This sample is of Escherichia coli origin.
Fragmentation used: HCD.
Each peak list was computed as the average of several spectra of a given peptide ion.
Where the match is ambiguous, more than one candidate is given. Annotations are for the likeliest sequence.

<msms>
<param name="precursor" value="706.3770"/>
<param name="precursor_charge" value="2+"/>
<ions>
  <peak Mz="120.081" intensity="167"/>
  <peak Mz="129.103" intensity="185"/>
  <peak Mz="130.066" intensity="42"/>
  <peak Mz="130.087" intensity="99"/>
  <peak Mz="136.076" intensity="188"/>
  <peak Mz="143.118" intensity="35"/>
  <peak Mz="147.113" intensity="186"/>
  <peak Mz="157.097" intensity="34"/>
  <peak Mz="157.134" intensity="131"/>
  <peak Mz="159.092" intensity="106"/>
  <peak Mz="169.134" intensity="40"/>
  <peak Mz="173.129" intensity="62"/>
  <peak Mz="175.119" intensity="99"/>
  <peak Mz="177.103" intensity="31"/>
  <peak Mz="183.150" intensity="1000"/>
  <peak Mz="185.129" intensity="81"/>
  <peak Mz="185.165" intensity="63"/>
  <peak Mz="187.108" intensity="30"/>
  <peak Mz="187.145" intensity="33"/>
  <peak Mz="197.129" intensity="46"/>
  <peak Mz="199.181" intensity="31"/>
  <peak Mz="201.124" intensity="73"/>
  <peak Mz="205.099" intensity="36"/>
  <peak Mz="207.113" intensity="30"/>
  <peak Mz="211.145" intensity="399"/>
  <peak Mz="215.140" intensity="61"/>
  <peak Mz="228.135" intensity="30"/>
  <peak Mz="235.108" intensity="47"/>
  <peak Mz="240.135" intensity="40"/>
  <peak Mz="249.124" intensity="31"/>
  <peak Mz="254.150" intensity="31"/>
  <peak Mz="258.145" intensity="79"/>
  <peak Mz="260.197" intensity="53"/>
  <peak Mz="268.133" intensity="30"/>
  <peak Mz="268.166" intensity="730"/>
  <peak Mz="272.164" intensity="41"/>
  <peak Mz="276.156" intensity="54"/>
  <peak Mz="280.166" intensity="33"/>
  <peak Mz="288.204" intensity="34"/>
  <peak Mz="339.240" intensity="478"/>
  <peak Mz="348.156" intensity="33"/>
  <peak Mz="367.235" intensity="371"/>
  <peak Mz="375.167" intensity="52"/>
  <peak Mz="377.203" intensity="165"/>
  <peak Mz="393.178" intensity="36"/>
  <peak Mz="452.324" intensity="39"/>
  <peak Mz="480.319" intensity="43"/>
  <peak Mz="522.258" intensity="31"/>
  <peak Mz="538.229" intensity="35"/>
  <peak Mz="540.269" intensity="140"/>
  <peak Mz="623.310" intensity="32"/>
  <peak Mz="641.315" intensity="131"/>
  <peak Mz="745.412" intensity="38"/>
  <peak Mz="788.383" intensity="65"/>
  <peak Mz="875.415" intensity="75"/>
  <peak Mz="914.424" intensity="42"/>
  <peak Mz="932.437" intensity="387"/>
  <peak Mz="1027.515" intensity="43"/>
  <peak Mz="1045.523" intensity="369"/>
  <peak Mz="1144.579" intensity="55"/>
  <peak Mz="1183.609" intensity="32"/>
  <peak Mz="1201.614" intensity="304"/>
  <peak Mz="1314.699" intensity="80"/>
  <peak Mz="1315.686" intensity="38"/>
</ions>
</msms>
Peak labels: 147.113 (y_1), 276.156 (y_2), 377.203 (y_3), 540.269 (y_4), 641.315 (y_5), 788.383 (y_6), 875.415 (y_7), 932.437 (y_8), 1045.523 (y_9), 1201.614 (y_11), 1314.699 (y_12), 211.145 (b_2), 268.166 (b_3), 367.235 (b_4), 480.319 (b_5), 129.103 (y_1-H2O), 130.087 (y_1-NH3), 258.145 (y_2-H2O), 522.258 (y_4-H2O), 623.310 (y_5-H2O), 914.424 (y_8-H2O), 1027.515 (y_9-H2O), 1183.609 (y_11-H2O), 183.150 (a_2), 339.240 (a_4), 452.324 (a_5), 157.097 (internal GV), 207.113 (internal SF-CO), 235.108 (internal SF), 249.124 (internal FT), 393.178 (internal GSFT), 120.081 (imm F), 136.076 (imm Y), 1315.686 (y_12 isotope)
First choice: PLGVIGSFTYTEK, high, 99%
PTMs: none; Elemental formula: C66H102N14O20; Calculated mass: 1410.7395 Da; Matched intensity: 80%; Source protein: Outer membrane protein X (ompX, P0A917); Species: Escherichia coli; Order not shown by the fragments: none